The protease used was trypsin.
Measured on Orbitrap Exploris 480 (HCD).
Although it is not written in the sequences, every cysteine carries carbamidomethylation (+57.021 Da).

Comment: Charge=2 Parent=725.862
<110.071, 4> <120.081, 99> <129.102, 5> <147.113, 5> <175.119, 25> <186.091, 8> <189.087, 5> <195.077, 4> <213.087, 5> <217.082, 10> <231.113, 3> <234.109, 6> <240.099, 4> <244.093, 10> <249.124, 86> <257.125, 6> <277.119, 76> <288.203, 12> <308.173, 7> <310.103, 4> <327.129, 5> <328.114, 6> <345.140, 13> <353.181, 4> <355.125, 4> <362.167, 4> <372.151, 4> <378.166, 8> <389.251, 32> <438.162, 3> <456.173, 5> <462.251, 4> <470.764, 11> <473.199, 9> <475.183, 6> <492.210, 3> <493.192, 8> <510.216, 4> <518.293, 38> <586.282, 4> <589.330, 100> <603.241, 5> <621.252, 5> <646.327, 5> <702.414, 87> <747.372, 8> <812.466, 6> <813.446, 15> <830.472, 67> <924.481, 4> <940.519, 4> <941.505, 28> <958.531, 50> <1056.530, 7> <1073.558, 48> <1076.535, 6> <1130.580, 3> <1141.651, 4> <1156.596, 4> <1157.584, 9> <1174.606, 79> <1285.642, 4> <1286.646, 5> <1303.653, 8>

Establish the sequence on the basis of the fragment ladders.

Taking the precursor at m/z 725.862 with its charge of 2+, we get a neutral mass of 1449.709 Da.

y ions in order from the C-terminus, measured from water plus a proton (19.018):
y1 175.119: +156.101 = R
y2 288.203: +113.084 = L/I
y3 389.251: +101.048 = T
y4 518.293: +129.042 = E
y5 589.330: +71.037 = A
y6 702.414: +113.084 = L/I
y7 830.472: +128.058 = Q
y8 958.531: +128.059 = Q
y9 1073.558: +115.027 = D
y10 1174.606: +101.048 = T
y11 1303.653: +129.047 = E
The whole peptide (MH+) lies 147.06 above the last y ion, matching F

With a proton (1.007) as the starting point, the b ladder from the N-terminus reads:
b2 277.119: +276.112 = a gap that fits E + F (order open)
b3 378.166: +101.047 = T
b4 493.192: +115.026 = D
b5 621.252: +128.060 = Q

The matched peptide reads FETDQQLAETIR and has a calculated mass of 1449.710 Da. Caveat: nothing in these steps tells L from I.

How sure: almost certain
Peak assignments: F immonium at 120.08, y1 at 175.12, int TD-CO at 189.09, int TD at 217.08, int DQ at 244.09, a2 at 249.12, int QQ at 257.13, b2 at 277.12, y2 at 288.20, int TDQ-H2O at 327.13, int TDQ at 345.14, int DQQ at 372.15, b3 at 378.17, y3 at 389.25, y8-H2O 2+ at 470.76, int TDQQ at 473.20, b4-H2O at 475.18, b4 at 493.19, y4 at 518.29, y5 at 589.33, b5-H2O at 603.24, b5 at 621.25, y6 at 702.41, y7-H2O at 812.47, y7-NH3 at 813.45, y7 at 830.47, y8-H2O at 940.52, y8-NH3 at 941.51, y8 at 958.53, y9-NH3 at 1056.53, y9 at 1073.56, y10-H2O at 1156.60, y10-NH3 at 1157.58, y10 at 1174.61, y11-H2O at 1285.64, y11-H2O 13C at 1286.65, y11 at 1303.65